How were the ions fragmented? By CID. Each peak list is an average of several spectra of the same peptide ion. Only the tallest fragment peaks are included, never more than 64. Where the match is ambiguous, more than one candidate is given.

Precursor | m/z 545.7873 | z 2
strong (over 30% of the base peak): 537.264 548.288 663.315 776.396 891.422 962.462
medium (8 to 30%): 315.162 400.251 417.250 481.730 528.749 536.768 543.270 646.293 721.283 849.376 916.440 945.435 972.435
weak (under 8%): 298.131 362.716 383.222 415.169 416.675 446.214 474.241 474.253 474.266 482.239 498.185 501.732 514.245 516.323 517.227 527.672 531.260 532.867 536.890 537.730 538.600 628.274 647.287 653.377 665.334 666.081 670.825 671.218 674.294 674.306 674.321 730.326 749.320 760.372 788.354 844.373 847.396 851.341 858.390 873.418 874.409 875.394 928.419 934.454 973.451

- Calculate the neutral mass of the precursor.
  Take the m/z, subtract 1.00728, multiply what remains by 2, and you get 1089.560 Da.

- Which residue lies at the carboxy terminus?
  Arginine (R)

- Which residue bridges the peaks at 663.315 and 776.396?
  The interval measures 113.081 and matches leucine or isoleucine (L/I), residue mass 113.084.

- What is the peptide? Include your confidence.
  KADIDMNKR
Confidence in the match: firm
Other candidates: none in contention

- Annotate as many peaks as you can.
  {"298.131": "b3-NH3", "315.162": "b3", "417.250": "y3", "446.214": "y7^2", "481.730": "y8^2", "482.239": "y8^2 iso1", "531.260": "y4-NH3", "536.768": "precursor-H2O^2", "537.264": "precursor-NH3^2", "543.270": "b5", "548.288": "y4", "646.293": "y5-NH3", "647.287": "y5-NH3 iso1", "663.315": "y5", "674.306": "b6", "776.396": "y6", "788.354": "b7", "873.418": "y7-H2O", "874.409": "y7-NH3", "891.422": "y7", "916.440": "b8", "945.435": "y8-NH3", "962.462": "y8"}

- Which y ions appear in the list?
  y3, y4, y5, y6, y7 and y8.

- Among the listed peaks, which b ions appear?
  b3, b5, b6, b7 and b8.